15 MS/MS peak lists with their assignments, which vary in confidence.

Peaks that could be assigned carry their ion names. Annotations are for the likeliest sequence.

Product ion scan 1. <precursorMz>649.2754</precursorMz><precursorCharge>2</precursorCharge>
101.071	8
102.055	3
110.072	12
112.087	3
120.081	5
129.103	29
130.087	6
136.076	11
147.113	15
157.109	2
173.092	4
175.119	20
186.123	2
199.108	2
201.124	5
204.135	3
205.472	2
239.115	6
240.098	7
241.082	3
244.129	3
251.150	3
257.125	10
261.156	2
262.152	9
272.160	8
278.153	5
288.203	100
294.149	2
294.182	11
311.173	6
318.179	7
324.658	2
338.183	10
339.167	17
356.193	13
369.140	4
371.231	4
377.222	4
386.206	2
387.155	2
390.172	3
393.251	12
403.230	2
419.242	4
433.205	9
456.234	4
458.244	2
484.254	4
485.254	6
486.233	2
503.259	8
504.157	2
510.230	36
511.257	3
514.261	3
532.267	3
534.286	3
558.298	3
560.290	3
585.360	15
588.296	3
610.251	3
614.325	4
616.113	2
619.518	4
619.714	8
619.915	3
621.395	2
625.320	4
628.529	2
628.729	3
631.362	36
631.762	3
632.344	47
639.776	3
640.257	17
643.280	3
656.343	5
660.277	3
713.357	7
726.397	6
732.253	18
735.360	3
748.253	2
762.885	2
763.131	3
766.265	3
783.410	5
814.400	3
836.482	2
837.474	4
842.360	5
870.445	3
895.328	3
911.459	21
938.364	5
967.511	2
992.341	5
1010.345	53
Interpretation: none found

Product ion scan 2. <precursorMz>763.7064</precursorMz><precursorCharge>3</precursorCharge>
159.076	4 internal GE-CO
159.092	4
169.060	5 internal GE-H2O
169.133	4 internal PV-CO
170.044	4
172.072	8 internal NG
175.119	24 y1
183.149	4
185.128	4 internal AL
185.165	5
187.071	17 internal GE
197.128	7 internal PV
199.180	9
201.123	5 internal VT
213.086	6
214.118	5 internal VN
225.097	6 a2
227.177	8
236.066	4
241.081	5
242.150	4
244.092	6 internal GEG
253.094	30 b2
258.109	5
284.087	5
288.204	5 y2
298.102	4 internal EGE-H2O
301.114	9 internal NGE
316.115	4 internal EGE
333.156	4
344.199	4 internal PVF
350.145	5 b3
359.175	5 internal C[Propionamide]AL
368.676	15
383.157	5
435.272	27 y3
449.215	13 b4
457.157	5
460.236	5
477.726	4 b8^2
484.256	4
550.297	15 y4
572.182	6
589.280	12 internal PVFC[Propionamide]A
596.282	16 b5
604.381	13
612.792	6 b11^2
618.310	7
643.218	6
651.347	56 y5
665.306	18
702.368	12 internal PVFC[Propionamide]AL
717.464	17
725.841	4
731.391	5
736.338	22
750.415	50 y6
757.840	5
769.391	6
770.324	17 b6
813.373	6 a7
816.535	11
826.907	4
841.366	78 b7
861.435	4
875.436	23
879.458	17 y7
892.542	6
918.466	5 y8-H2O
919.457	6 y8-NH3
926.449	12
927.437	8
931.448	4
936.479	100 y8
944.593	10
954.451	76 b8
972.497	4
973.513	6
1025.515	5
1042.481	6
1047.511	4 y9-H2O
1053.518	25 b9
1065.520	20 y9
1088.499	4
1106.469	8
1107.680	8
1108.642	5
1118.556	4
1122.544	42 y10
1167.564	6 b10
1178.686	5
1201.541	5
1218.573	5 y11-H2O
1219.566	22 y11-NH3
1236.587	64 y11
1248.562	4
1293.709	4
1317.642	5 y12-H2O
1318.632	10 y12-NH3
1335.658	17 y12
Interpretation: DHPVFC[Propionamide]ALVNGEGEVTDFLR
Probability correct: 90%
Monoisotopic mass: 2288.0896 Da | Mass error: +3.4 ppm | Bond coverage: 18 of 19

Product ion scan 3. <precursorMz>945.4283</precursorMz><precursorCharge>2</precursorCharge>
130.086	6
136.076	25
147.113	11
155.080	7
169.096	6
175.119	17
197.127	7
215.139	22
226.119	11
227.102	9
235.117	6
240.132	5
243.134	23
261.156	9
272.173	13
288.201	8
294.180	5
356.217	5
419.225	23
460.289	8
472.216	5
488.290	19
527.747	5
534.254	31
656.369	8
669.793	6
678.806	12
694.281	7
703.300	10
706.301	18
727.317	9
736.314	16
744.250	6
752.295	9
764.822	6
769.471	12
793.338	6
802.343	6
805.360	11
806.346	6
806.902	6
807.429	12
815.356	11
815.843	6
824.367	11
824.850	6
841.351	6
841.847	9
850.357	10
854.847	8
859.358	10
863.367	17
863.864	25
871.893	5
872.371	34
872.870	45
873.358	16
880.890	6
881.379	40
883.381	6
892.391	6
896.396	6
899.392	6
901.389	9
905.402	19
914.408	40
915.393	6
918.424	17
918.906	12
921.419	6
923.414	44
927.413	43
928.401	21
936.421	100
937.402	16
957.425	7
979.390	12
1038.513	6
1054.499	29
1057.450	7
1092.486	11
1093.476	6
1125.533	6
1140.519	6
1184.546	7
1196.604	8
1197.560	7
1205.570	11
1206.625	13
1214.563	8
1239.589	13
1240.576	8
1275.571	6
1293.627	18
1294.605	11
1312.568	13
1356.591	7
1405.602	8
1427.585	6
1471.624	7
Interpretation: unknown

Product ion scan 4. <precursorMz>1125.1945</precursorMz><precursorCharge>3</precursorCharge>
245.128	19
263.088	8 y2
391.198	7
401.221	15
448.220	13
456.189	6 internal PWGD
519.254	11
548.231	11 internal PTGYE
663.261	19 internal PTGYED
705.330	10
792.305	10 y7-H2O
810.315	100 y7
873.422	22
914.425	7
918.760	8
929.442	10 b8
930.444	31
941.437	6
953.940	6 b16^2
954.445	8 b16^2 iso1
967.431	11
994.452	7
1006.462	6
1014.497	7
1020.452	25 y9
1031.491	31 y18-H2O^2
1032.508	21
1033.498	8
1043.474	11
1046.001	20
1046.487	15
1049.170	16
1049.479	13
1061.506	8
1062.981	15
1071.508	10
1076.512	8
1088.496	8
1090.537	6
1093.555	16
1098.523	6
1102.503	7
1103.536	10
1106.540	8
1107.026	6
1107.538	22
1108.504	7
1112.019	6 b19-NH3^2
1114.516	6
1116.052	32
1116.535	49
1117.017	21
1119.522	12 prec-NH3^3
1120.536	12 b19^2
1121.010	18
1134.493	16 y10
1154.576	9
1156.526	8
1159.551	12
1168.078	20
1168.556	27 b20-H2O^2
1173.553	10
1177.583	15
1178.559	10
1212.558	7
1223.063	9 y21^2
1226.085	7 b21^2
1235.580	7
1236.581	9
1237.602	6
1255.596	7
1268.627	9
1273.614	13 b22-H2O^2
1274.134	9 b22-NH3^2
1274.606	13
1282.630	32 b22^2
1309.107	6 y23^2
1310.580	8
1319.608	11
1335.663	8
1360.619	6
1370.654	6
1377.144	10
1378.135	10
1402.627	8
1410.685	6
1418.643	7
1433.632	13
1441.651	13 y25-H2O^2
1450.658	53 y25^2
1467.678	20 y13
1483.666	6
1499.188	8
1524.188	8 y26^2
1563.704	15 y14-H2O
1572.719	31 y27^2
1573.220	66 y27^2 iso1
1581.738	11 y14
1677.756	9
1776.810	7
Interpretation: TKPFPWGDGNH[Carbamidomethyl]TLFHNPHVNPLPTGYEDE
Probability correct: 20%
Also possible: TKPFPWGDGNHTLFH[Carbamidomethyl]NPHVNPLPTGYEDE - 15%; other - 65%
The peaks do not settle the modification site.

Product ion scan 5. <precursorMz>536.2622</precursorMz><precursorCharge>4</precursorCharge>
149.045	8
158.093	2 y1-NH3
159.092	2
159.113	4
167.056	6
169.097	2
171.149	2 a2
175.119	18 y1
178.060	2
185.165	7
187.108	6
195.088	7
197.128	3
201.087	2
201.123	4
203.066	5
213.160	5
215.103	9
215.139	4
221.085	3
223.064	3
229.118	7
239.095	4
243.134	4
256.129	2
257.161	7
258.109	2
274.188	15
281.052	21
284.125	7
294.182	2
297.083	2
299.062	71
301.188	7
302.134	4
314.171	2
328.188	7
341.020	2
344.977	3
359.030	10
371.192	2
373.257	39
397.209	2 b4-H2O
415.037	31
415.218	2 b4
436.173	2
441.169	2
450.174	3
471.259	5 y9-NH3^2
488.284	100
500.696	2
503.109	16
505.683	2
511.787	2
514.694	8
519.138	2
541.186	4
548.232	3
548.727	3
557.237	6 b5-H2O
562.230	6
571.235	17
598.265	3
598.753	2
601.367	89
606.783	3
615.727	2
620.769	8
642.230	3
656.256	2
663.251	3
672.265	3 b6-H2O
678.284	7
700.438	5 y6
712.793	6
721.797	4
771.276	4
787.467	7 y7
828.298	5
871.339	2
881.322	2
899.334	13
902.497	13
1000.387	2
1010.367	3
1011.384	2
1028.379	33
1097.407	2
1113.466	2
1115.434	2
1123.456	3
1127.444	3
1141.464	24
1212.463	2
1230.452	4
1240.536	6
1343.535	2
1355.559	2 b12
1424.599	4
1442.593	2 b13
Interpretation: VVTDC[Carbamidomethyl]DYM[Oxidation]ALNGSQ[Deamidated]IGLLR
Probability correct: 40%
Also possible: other - 60%

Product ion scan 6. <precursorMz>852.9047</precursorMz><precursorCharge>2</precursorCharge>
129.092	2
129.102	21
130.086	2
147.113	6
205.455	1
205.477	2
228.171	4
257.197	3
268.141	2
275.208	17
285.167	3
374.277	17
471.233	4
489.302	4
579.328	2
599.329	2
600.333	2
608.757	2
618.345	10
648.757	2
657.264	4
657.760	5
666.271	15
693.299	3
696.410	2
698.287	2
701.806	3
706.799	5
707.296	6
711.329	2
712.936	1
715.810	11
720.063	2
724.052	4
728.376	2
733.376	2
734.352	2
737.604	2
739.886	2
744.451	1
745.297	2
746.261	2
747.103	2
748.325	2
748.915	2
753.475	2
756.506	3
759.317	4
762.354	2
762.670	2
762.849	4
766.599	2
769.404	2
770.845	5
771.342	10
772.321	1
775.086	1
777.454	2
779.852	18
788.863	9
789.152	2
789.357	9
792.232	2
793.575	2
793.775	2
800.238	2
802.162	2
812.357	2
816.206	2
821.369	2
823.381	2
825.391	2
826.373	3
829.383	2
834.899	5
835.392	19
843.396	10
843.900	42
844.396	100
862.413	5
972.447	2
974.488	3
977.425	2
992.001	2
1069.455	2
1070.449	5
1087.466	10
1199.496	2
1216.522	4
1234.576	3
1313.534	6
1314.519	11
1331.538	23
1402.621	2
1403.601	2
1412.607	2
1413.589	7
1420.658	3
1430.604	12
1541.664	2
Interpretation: no reliable match

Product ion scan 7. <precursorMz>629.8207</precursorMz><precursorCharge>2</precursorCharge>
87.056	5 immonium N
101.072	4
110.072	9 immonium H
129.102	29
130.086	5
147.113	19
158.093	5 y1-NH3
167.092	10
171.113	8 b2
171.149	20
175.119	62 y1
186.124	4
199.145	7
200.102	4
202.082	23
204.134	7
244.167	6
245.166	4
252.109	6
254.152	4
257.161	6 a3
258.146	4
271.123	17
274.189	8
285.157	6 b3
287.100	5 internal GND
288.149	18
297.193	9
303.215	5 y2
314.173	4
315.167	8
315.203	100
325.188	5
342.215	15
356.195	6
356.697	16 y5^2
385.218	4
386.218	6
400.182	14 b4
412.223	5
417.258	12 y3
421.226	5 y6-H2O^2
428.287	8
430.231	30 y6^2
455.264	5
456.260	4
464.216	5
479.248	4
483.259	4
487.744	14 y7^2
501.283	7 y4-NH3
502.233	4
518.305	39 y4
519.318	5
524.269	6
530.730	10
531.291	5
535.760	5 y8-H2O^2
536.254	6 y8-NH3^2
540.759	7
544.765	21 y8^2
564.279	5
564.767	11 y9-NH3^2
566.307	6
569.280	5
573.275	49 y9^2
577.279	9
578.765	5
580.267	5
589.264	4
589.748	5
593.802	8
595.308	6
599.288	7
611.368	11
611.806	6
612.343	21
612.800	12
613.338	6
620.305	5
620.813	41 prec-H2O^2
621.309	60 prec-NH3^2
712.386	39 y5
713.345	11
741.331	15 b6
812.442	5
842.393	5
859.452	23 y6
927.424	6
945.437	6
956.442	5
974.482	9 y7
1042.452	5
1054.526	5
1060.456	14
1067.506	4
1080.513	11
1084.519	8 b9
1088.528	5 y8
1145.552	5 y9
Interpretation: LGNDFH[Carbamidomethyl]TNKR
Probability correct: 90%
Monoisotopic mass: 1257.6214 Da | Mass error: +4.3 ppm | Bond coverage: 9 of 9

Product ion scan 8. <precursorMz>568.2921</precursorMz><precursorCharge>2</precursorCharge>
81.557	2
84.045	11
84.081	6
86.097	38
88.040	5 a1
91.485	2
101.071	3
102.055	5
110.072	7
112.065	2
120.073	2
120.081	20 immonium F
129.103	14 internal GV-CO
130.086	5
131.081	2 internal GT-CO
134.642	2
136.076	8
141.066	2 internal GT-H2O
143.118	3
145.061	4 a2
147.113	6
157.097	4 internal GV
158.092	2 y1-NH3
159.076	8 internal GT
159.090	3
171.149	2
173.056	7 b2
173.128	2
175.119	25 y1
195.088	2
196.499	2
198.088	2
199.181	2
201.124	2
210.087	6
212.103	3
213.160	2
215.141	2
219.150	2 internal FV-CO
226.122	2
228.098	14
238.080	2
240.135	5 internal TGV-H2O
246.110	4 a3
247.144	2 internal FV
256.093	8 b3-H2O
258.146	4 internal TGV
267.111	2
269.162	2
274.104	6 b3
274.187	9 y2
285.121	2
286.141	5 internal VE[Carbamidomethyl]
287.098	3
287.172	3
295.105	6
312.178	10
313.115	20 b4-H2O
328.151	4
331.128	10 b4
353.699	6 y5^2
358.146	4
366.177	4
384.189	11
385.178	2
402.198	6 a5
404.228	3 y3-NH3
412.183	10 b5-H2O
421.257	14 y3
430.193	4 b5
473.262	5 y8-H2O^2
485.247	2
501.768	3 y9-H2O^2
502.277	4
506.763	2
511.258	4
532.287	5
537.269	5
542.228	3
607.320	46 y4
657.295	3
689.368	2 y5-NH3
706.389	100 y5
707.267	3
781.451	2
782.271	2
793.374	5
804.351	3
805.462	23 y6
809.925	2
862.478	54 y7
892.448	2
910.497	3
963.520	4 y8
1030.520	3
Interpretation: DGTGVVE[Carbamidomethyl]FVR
Probability correct: 90%
Monoisotopic mass: 1134.5669 Da | Mass error: +2.4 ppm | Bond coverage: 8 of 9

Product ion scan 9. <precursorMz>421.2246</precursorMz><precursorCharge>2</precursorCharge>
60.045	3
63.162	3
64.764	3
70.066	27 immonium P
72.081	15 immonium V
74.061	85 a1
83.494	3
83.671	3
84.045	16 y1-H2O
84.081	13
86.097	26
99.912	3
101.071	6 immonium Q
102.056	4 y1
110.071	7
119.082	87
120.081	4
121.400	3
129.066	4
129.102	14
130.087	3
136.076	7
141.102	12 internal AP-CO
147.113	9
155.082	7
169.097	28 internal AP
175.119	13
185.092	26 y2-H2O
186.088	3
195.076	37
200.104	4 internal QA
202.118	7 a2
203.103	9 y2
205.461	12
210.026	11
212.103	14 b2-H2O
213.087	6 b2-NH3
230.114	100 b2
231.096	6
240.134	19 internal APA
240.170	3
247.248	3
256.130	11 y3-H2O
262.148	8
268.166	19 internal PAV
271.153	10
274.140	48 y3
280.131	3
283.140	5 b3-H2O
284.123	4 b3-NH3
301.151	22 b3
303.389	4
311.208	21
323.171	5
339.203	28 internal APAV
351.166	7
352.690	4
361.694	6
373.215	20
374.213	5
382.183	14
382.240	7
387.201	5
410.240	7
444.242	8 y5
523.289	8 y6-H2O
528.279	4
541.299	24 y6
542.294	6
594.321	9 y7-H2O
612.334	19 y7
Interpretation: TQAPAVATT[Dehydrated]
Probability correct: 70%
Also possible: TQAPAVAT[Dehydrated]T - 15%
The peaks do not settle the modification site.

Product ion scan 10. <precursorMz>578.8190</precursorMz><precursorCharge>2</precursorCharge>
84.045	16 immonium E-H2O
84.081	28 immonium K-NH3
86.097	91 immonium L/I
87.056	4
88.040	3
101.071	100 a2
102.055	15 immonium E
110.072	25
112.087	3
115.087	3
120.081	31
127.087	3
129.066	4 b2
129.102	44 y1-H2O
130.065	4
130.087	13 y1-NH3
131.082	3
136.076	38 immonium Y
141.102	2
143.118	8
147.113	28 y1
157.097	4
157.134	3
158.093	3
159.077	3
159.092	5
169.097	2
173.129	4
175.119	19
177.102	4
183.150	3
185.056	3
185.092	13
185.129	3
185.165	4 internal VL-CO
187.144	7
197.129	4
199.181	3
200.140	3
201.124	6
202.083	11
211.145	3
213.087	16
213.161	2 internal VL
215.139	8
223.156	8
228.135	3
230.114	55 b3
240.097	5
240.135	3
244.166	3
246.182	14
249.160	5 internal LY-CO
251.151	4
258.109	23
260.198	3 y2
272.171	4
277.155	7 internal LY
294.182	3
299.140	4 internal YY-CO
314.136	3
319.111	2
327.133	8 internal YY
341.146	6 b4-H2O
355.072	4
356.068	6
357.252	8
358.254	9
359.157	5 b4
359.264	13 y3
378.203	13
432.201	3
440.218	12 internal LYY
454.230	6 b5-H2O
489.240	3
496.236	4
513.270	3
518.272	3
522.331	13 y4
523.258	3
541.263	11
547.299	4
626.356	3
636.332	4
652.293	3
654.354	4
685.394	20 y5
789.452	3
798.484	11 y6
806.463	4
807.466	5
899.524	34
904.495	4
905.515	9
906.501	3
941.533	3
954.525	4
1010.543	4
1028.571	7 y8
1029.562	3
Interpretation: GATELYYVLK
Probability correct: 99%
Monoisotopic mass: 1155.6176 Da | Mass error: +5.1 ppm | Bond coverage: 8 of 9 | Termini: one end was not made by the enzyme

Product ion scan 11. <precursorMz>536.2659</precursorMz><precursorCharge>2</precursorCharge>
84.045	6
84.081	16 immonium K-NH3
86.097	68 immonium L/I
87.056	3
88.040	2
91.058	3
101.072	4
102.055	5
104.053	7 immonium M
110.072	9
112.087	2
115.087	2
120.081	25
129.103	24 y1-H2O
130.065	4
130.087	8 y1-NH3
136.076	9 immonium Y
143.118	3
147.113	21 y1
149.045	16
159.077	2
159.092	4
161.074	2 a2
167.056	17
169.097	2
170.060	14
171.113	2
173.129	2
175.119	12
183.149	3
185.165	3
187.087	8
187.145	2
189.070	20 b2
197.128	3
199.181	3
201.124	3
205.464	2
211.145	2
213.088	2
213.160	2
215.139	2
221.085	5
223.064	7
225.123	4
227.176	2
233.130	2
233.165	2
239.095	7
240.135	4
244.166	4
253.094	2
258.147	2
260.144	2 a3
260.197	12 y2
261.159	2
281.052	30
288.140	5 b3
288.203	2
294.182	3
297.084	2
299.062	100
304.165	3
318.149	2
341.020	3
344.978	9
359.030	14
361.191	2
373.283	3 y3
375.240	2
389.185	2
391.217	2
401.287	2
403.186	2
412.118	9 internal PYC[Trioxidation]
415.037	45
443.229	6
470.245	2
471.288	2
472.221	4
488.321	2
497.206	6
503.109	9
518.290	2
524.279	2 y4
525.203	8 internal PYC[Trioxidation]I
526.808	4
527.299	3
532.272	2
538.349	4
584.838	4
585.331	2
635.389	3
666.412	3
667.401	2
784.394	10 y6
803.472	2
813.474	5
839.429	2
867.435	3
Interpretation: MGVPYC[Trioxidation]IIK
Probability correct: 75%
Also possible: other - 25%

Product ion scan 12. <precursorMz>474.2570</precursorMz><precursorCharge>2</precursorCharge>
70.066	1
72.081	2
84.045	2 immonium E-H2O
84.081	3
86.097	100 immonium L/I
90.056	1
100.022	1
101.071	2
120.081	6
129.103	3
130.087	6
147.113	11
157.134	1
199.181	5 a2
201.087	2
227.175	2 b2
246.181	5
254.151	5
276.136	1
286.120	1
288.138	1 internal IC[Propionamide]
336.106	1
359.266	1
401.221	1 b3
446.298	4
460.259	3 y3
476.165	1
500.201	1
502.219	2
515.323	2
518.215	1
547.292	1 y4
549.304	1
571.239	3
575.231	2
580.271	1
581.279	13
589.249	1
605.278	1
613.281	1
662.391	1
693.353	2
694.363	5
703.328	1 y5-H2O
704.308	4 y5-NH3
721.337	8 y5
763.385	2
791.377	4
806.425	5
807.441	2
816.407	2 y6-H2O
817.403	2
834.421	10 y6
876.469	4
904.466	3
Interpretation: LIC[Propionamide]SRER
Probability correct: 90%
Monoisotopic mass: 946.5018 Da | Mass error: -2.5 ppm | Bond coverage: 4 of 6

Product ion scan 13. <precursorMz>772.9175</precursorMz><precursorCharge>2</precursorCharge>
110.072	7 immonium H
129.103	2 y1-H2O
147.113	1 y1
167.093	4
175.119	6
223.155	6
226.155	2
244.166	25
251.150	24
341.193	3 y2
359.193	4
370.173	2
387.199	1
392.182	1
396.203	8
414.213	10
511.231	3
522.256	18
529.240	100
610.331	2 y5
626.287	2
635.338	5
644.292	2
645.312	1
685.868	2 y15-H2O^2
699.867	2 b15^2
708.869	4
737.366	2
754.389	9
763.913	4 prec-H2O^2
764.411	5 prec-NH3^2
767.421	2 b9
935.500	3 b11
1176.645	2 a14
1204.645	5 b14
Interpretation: RGAPAAATAPAPTAH[Carbamidomethyl]K
Probability correct: 40%
Also possible: other - 60%

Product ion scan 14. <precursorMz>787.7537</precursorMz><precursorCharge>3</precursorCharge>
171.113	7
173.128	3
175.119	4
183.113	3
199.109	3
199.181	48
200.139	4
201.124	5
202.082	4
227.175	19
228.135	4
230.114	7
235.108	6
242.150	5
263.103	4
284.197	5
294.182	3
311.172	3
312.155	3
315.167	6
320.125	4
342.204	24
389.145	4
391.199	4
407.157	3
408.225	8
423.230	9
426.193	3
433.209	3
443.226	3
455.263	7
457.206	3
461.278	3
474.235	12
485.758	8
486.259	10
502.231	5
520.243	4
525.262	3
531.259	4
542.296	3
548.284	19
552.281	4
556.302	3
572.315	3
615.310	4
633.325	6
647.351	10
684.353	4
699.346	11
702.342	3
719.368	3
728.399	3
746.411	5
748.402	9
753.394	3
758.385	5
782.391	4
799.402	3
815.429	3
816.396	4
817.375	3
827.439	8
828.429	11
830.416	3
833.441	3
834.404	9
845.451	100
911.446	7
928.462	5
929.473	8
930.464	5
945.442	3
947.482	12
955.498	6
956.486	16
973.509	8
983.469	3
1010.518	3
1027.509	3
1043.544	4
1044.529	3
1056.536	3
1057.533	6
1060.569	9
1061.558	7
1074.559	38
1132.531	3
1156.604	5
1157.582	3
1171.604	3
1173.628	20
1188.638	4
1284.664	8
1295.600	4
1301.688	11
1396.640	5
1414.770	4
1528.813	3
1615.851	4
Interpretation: no reliable match

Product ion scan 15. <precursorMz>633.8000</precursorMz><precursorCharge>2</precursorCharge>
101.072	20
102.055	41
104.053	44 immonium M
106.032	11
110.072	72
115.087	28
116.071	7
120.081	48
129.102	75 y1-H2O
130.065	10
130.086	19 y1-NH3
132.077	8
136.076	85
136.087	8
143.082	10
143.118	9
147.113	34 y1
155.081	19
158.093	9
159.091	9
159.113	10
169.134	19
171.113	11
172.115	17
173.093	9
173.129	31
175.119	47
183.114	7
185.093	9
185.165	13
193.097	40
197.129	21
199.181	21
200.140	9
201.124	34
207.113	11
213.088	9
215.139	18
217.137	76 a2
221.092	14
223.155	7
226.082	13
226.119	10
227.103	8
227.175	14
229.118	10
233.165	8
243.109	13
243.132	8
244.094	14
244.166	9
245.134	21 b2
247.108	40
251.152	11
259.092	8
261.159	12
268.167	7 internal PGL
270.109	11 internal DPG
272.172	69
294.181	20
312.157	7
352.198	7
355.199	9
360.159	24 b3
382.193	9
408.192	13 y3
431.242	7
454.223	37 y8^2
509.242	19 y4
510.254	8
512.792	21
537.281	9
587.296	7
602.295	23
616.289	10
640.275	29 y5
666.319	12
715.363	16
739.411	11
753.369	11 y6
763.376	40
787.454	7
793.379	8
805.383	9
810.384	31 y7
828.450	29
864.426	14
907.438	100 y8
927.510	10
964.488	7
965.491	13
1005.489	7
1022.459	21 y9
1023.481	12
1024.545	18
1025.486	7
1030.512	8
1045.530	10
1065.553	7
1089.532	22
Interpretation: MLDPGLMTC[Propionamide]SK
Probability correct: 75%
Also possible: other - 25%

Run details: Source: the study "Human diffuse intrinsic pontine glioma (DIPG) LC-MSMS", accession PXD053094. Biological source: Homo sapiens. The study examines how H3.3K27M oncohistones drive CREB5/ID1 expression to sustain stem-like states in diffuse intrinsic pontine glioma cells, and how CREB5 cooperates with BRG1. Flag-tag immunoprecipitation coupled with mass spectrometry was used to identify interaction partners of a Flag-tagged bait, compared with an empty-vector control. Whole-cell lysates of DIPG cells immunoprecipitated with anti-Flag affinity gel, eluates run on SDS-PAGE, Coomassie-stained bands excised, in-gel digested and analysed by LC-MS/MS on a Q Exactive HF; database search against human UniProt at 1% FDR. Sample details: material: anti-Flag immunoprecipitate from whole-cell lysate; extract: Flag affinity pull-down, SDS-PAGE gel bands. The digesting enzyme was trypsin. Setup: Q Exactive HF, HCD.